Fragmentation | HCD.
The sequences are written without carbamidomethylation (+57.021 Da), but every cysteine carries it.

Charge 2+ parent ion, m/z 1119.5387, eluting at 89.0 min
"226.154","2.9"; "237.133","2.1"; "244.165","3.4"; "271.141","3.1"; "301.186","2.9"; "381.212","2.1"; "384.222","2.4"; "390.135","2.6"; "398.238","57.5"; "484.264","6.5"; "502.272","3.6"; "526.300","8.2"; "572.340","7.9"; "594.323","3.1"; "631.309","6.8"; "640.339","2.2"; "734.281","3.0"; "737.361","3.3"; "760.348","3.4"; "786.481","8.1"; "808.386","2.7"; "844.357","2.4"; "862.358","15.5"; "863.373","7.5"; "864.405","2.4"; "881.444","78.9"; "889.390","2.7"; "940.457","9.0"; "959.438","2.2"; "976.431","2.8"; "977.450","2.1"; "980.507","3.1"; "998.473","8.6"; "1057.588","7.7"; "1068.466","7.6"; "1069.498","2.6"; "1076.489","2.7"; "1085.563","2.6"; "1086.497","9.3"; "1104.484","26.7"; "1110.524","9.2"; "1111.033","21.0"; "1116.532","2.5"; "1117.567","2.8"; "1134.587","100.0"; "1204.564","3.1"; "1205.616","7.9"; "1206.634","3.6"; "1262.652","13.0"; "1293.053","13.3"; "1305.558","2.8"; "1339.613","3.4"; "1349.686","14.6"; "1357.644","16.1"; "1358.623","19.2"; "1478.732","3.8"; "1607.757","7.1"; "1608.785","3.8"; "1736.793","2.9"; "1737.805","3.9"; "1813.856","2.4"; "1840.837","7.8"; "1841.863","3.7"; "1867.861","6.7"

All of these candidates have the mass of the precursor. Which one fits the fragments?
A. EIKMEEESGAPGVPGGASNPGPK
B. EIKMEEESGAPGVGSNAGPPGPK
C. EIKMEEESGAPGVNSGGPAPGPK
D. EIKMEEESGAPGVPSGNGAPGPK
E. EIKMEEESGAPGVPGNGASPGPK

D fits best. Matched b and y ions by option: 22 for A, 22 for B, 22 for C, 24 for D and 22 for E.

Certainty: 0.99
Peak labels: 226.154 [y2-H2O], 244.165 [y2], 301.186 [y3], 381.212 [y4-NH3], 390.135 [internal-MEE], 398.238 [y4], 484.264 [b4-H2O], 502.272 [b4], 526.300 [y6], 594.323 [y14-H2O++], 631.309 [b5], 640.339 [y7], 760.348 [b6], 864.405 [y10-NH3], 881.444 [y10], 889.390 [b7], 976.431 [b8], 980.507 [y11], 998.473 [y21++], 1076.489 [a10], 1086.497 [b10-H2O], 1104.484 [b10], 1110.524 [prec-H2O++], 1111.033 [prec-NH3++], 1117.567 [y13-NH3], 1134.587 [y13], 1205.616 [y14], 1262.652 [y15], 1339.613 [b13-H2O], 1349.686 [y16], 1357.644 [b13], 1478.732 [y17], 1607.757 [y18], 1736.793 [y19], 1737.805 [y19 M+1], 1840.837 [b19], 1867.861 [y20]